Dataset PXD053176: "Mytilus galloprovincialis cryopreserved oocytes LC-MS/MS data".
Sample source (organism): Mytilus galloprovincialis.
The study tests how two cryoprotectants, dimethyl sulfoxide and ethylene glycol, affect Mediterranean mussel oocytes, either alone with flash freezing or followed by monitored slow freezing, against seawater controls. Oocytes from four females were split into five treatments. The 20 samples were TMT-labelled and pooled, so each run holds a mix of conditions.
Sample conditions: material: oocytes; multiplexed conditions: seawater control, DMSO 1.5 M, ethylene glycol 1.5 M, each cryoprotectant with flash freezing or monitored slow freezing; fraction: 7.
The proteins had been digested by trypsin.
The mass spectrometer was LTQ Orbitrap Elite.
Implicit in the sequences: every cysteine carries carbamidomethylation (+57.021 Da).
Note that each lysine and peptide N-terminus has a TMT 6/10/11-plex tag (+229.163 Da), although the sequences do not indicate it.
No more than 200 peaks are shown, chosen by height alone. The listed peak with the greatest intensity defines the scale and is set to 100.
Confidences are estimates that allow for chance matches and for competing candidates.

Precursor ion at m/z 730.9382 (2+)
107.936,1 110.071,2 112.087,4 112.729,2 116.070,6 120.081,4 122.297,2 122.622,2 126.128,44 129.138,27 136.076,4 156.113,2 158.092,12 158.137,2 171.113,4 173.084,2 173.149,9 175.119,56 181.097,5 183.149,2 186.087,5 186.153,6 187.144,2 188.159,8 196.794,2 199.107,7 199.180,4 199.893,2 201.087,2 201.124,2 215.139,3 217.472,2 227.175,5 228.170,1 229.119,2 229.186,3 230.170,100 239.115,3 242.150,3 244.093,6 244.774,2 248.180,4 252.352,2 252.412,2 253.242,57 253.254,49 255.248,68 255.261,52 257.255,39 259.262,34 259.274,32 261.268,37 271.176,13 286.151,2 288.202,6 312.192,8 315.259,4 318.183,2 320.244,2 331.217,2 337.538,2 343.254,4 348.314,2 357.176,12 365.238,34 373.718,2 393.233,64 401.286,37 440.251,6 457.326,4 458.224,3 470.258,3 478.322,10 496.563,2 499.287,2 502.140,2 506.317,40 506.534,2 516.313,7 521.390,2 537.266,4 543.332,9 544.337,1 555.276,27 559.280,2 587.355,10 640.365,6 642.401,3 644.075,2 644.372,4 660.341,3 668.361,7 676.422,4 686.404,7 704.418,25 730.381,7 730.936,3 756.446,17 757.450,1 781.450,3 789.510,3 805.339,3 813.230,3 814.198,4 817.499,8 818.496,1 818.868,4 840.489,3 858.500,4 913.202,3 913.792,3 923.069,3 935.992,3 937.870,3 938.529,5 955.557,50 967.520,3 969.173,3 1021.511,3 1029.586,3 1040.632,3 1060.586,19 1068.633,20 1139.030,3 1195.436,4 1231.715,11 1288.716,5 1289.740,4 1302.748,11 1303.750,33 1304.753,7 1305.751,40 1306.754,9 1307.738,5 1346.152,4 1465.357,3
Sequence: YLPTLQDILR (prob. 0.99)
PTMs: only the fixed ones
Formula: C65[13C]4H114N15[15N]O18
Intensity explained: 47%
Backbone bonds with an ion: 9 of 9
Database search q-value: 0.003
Observed mass: 1459.862 Da
Cleavage: one end was not made by the enzyme
Order not fixed by the main ion series: none
Annotated peaks: 175.12 y1, 288.20 y2, 401.29 y3, 516.31 y4, 644.37 y5, 858.50 y7, 955.56 y8, 1068.63 y9, 393.23 b1, 506.32 b2, 704.42 b4, 817.50 b5, 1060.59 b7, 158.09 y1-NH3, 271.18 y2-NH3, 499.29 y4-NH3, 840.49 y7-H2O, 938.53 y8-NH3, 686.40 b4-H2O, 365.24 a1, 478.32 a2, 676.42 a4, 789.51 a5, 730.94 precursor^2, 312.19 internal-LPT, 357.18 internal-LQD, 440.25 internal-PTLQ, 458.22 internal-TLQD, 470.26 internal-LQDI, 555.28 internal-PTLQD, 668.36 internal-PTLQDI, 112.09 Imm-R-NH3, 136.08 Imm-Y, 230.17 intact tag, 126.13 reporter ion, 129.14 reporter ion, 818.50 b5 isotope